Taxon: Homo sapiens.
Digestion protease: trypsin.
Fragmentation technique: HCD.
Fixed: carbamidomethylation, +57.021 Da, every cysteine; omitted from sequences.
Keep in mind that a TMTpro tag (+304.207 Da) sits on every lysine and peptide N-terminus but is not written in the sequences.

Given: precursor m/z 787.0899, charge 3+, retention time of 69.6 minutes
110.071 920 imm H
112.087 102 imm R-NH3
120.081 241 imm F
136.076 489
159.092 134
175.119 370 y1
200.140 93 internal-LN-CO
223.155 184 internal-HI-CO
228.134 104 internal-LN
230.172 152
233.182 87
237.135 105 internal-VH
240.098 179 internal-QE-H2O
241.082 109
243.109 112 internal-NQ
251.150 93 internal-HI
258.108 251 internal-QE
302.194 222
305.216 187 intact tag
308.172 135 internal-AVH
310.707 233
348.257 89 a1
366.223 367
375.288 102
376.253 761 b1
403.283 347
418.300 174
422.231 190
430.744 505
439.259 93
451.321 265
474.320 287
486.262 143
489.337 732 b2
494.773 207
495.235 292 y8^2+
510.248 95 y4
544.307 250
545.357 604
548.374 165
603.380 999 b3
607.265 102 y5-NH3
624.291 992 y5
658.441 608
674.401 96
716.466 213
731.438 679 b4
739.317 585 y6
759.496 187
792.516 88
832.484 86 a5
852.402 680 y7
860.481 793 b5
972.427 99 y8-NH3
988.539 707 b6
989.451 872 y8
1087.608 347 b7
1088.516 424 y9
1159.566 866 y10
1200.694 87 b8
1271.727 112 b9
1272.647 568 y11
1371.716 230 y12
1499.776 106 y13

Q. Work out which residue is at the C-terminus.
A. R (arginine).

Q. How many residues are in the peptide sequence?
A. Length: 18 residues.

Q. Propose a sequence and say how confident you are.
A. {"ALNQEQVIAVHIDNGFMR": "99%"}